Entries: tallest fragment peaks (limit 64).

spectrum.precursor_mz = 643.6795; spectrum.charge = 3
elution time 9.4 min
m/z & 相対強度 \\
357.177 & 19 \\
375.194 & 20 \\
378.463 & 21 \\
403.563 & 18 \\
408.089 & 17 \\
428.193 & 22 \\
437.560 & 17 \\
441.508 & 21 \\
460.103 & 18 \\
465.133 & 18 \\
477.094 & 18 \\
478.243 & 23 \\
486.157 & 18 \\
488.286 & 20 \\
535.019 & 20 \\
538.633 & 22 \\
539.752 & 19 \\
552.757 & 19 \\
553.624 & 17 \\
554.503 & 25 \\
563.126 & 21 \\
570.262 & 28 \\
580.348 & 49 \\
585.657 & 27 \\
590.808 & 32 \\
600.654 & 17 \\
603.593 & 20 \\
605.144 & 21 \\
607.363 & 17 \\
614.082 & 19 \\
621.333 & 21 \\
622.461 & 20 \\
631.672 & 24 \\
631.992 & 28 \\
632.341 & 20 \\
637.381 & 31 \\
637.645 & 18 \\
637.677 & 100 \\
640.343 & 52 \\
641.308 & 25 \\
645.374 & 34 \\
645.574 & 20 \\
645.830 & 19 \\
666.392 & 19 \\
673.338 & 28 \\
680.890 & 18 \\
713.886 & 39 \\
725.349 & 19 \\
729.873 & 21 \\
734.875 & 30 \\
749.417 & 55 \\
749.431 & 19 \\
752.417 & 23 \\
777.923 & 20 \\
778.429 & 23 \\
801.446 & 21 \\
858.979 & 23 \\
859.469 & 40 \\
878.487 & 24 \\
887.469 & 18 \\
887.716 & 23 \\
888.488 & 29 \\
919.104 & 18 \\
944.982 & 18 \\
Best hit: SSSLKFVPKGKEAAASQGH
Posterior probability: 99%
Modified residues: none
Formula: C84H137N25O27
Precursor mass error: +2.6 ppm
Source protein: Methionine-R-sulfoxide reductase B1 (Msrb1, Q9JLC3)
Residues the ladder does not order: S3-L4, P8-K9, G10-K11, S16-Q17
Annotation: 357.177 b4-H2O, 375.194 b4, 428.193 y4, 478.243 y10^2, 570.262 y6, 580.348 b11^2, 585.657 y17^3, 590.808 y12^2, 632.341 b6-H2O, 637.677 prec-H2O^3, 640.343 y13^2, 641.308 y7, 713.886 y14^2, 749.417 b7, 777.923 y15^2, 778.429 y15^2 M+1, 858.979 b17^2, 878.487 b18-H2O^2, 887.469 b18^2

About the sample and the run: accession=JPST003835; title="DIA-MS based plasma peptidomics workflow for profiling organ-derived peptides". Origin (species): Mus musculus. These are peptides measured without any protease digest. Which instrument? timsTOF HT.